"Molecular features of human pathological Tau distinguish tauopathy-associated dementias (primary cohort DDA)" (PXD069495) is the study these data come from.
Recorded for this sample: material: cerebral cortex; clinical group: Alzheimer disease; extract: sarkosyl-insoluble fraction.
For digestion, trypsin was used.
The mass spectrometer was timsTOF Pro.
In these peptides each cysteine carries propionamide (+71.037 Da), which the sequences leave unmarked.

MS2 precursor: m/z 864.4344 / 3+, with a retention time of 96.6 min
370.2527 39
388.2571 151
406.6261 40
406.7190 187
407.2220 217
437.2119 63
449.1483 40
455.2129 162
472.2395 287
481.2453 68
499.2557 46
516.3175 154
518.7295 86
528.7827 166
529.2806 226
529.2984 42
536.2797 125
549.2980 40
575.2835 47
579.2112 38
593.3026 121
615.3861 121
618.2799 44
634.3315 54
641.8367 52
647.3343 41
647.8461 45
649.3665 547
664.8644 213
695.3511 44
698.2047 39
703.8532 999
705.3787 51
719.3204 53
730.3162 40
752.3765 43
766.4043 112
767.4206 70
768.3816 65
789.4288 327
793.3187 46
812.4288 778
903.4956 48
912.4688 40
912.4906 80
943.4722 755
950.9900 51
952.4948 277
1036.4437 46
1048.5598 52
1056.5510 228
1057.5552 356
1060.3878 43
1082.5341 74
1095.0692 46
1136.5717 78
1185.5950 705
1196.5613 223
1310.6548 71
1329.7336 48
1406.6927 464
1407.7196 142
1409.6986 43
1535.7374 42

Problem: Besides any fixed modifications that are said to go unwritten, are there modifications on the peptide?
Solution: The answer is no.

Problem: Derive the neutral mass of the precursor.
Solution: Computed: 2590.281 Da. Method: (m/z − 1.00728) × 3.

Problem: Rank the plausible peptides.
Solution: HGLEVIYMIEPIDEYCVQQLK
Chance of being right: 99%

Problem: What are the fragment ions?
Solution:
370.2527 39 ?
388.2571 151 y3
406.6261 40 ?
406.7190 187 b7++
407.2220 217 ?
437.2119 63 b4
449.1483 40 ?
455.2129 162 int. EPID
472.2395 287 b8++
481.2453 68 ?
499.2557 46 ?
516.3175 154 y4
518.7295 86 ?
528.7827 166 b9++
529.2806 226 ?
529.2984 42 ?
536.2797 125 b5
549.2980 40 ?
575.2835 47 ?
579.2112 38 ?
593.3026 121 b10++
615.3861 121 y5
618.2799 44 int. PIDEY
634.3315 54 ?
641.8367 52 b11++
647.3343 41 ?
647.8461 45 ?
649.3665 547 b6
664.8644 213 ?
695.3511 44 y11-NH3++
698.2047 39 ?
703.8532 999 y11++
705.3787 51 ?
719.3204 53 ?
730.3162 40 ?
752.3765 43 ?
766.4043 112 ?
767.4206 70 ?
768.3816 65 y12++
789.4288 327 y6
793.3187 46 ?
812.4288 778 b7
903.4956 48 ?
912.4688 40 ?
912.4906 80 ?
943.4722 755 b8
950.9900 51 ?
952.4948 277 y7
1036.4437 46 ?
1048.5598 52 ?
1056.5510 228 b9
1057.5552 356 ?
1060.3878 43 ?
1082.5341 74 ?
1095.0692 46 ?
1136.5717 78 ?
1185.5950 705 b10
1196.5613 223 y9
1310.6548 71 ?
1329.7336 48 ?
1406.6927 464 y11
1407.7196 142 ?
1409.6986 43 ?
1535.7374 42 y12

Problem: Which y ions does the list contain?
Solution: y3, y4, y5, y6, y7, y9, y11 and y12.

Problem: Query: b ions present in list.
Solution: b4, b5, b6, b7, b8, b9, b10 and b11.

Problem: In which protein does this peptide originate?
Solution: Heat shock protein HSP 90-alpha (HSP90AA1, P07900), residues 514 to 534.

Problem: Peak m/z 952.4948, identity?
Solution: The identity of the m/z 952.4948 peak is y7: the last 7 residues (YCVQQLK), charge 1+.